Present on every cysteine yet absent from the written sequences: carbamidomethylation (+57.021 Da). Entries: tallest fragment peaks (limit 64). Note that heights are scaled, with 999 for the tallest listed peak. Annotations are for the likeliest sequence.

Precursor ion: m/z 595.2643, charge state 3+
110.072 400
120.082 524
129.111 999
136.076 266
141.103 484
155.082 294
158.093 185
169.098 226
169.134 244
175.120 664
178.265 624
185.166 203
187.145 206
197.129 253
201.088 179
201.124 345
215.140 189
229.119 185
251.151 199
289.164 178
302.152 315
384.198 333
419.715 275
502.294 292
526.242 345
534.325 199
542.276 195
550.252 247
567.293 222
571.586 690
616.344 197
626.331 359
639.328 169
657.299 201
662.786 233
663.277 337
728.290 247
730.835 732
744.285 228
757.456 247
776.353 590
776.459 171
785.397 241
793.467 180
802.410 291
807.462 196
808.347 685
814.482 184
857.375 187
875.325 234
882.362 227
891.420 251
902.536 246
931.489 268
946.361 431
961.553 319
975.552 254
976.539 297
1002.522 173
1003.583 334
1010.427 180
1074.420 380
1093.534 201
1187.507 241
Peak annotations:
| m/z | ion |
|---|---|
| 175.120 | y1 |
| 744.285 | y5 |
| 875.325 | y6 |
| 946.361 | y7 |
| 1074.420 | y8 |
| 1187.507 | y9 |
| 662.786 | y10(2+) |
| 808.347 | y13(2+) |
| 571.586 | y14(3+) |
| 169.098 | b2 |
| 419.715 | b8(2+) |
| 158.093 | y1-NH3 |
| 882.362 | y7-CH4SO |
| 1010.427 | y8-CH4SO |
| 776.353 | y13-CH4SO(2+) |
| 141.103 | a2 |
| 526.242 | PGYAH internal |
| 639.328 | PGYAHL internal |
| 110.072 | H immonium |
| 120.082 | F immonium |
| 136.076 | Y immonium |
Peptide call: APGYAHLQAMDFM[Oxidation]CR (55%) or APGYAHLQAM[Oxidation]DFMCR (45%)
Protein: NADH-quinone oxidoreductase subunit D 1 (nuoD1, Q2K9T1)
Position in protein: 359-373
Protein's organism: Rhizobium etli

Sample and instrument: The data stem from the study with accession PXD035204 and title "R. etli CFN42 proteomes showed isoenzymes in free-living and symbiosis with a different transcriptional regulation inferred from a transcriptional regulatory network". The origin of the sample is Rhizobium etli CFN 42. Sample conditions: strain: CFN42; material: bacteroids from root nodules; setting: symbiosis with Phaseolus vulgaris; time: 18 days post-inoculation. Enzymatic digestion was performed using trypsin. Spectra from LTQ, fragmentation method HCD.